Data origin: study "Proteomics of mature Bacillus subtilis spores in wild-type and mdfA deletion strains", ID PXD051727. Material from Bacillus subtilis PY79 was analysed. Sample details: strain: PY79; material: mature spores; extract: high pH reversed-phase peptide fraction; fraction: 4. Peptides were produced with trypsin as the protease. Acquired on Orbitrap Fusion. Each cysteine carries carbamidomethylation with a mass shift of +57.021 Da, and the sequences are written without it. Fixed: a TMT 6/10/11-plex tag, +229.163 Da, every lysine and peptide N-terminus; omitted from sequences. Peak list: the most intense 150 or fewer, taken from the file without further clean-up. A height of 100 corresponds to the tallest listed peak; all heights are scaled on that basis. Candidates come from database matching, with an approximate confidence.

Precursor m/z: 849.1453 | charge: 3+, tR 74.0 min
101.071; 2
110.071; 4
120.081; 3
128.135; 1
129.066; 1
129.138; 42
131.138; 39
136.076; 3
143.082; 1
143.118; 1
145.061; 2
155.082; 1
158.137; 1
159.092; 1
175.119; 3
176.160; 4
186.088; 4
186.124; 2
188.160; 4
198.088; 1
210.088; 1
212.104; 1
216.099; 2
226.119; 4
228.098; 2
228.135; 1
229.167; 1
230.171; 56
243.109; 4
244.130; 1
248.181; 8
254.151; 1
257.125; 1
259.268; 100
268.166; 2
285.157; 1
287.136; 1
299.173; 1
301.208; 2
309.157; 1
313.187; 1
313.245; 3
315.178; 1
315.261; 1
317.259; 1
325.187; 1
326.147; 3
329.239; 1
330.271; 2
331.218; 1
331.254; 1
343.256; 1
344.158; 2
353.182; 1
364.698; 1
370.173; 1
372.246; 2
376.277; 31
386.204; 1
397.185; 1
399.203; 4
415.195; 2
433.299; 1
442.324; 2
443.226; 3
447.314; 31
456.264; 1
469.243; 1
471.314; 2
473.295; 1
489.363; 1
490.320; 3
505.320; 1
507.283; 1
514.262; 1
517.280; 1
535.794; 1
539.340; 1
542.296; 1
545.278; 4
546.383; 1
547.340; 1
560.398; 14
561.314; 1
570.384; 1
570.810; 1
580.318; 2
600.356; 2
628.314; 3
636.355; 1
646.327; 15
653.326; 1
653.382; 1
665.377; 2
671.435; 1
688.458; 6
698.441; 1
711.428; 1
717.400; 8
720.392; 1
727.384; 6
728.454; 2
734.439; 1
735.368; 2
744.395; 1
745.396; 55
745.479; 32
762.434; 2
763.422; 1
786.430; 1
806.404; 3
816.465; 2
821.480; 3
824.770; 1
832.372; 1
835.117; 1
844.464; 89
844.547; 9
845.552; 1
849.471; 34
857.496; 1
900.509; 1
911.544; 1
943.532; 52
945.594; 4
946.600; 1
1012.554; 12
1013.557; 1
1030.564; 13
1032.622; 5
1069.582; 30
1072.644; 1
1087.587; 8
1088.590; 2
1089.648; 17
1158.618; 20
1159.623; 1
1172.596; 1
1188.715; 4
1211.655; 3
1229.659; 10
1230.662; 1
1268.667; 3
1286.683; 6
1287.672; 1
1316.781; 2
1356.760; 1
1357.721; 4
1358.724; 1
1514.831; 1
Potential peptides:
1. EGETVVVSGAAGAVGSTVGQIAK (99%)
Modifications: only the fixed ones; Chemical formula: C104[13C]8H191N27[15N]2O37; Calculated monoisotopic mass: 2544.4165 Da; Error: -0.9 ppm; Bonds covered: 20 of 22; Protein's organism: Bacillus subtilis; Neutral mass: 2544.414 Da; Stretches of unproven order: E1-E3
Peak identities: 376.277 [y1]; 447.314 [y2]; 560.398 [y3]; 688.458 [y4]; 745.479 [y5]; 844.547 [y6]; 945.594 [y7]; 1032.622 [y8]; 1089.648 [y9]; 1188.715 [y10]; 1316.781 [y12]; 545.278 [b3]; 646.327 [b4]; 745.396 [b5]; 844.464 [b6]; 943.532 [b7]; 1030.564 [b8]; 1087.587 [b9]; 1158.618 [b10]; 1229.659 [b11]; 1286.683 [b12]; 1357.721 [b13]; 671.435 [y4-NH3]; 728.454 [y5-NH3]; 628.314 [b4-H2O]; 727.384 [b5-H2O]; 1012.554 [b8-H2O]; 1069.582 [b9-H2O]; 1211.655 [b11-H2O]; 1268.667 [b12-H2O]; 331.218 [a1]; 517.280 [a3]; 717.400 [a5]; 816.465 [a6]; 129.066 [int(GA)]; 143.082 [int(AA)]; 145.061 [int(SG)]; 186.088 [int(GQ)]; 198.088 [int(SGA-H2O)]; 216.099 [int(SGA)]; 226.119 [int(VSG-H2O)]; 228.135 [int(GAV)]; 244.130 [int(VSG)]; 257.125 [int(GAAG)]; 285.157 [int(VGQ)]; 287.136 [int(SGAA)]; 299.173 [int(GQI)]; 313.187 [int(QIA)]; 386.204 [int(TVGQ)]; 101.071 [imm(Q)]; 230.171 [whole tag]; 128.135 [reporter]; 129.138 [reporter]; 131.138 [reporter]; 845.552 [y6 iso1]; 946.600 [y7 iso1]; 1013.557 [b8-H2O iso1]; 1088.590 [b9 iso1]; 1159.623 [b10 iso1]; 1230.662 [b11 iso1]; 1358.724 [b13 iso1]